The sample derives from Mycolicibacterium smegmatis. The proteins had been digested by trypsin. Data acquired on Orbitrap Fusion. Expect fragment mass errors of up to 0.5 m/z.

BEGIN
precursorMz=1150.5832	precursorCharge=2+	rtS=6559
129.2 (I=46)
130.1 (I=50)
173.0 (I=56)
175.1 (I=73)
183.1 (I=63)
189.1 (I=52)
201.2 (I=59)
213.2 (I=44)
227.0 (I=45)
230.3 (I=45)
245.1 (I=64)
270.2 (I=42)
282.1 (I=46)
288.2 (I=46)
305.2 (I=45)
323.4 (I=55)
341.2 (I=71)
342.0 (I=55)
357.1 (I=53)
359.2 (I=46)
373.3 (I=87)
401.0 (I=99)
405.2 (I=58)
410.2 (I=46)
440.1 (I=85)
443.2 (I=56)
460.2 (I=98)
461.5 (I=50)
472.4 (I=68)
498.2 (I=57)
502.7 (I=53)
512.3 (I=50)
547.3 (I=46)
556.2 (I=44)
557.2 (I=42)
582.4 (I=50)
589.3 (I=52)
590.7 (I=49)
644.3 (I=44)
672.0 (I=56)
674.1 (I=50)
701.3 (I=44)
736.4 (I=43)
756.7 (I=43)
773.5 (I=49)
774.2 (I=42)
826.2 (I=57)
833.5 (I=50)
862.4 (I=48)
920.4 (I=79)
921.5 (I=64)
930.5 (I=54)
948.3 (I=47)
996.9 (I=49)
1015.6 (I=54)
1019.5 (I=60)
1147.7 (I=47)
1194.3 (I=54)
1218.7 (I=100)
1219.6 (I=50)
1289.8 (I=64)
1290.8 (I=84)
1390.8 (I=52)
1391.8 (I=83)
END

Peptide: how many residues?
It has 22 residues.

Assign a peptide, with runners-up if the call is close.
1) MGISTVASYTAAQVFEAIGLDR (99%)

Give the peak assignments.
y1: 175.1
y4: 460.2
y6: 644.3
y7: 773.5
y8: 920.4
y9: 1019.5
y10: 1147.7
y11: 1218.7
y12: 1289.8
y13: 1390.8
b2: 189.1
b6: 589.3
y11 iso1: 1219.6

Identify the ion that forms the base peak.
The peak at m/z 1218.7 comes from y11, that is, the last 11 residues (AQVFEAIGLDR), charge 1+.

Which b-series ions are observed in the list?
b2 and b6.

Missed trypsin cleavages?
Zero.